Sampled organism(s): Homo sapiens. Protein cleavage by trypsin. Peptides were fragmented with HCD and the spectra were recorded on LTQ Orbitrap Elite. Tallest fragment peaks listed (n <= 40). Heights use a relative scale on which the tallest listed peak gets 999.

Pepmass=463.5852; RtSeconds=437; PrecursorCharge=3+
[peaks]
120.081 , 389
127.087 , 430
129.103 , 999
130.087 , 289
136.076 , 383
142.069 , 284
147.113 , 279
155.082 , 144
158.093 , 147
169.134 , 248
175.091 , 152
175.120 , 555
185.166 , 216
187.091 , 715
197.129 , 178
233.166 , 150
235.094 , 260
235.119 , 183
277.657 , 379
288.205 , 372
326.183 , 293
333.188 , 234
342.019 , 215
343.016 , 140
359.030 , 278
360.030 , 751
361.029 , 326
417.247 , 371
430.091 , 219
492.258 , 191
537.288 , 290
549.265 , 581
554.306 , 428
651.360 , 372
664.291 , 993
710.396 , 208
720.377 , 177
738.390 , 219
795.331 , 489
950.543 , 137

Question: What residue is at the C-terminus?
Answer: Arginine, i.e. R.

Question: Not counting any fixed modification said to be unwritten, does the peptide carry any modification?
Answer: Negative.

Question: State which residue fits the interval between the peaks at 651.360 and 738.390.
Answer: The two peaks differ by 87.030; this matches serine (S), residue mass 87.032.

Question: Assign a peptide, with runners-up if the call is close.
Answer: GPGRPVSSPHELR (near certain, 99%)

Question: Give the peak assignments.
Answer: a(2) 127.087, b(2) 155.082, y(1)-NH3 158.093, y(1) 175.120, y(4) 2+ 277.657, y(2) 288.205, b(7) 2+ 326.183, y(3) 417.247, y(4) 554.306, b(7) 651.360, a(8) 710.396, b(8)-H2O 720.377, b(8) 738.390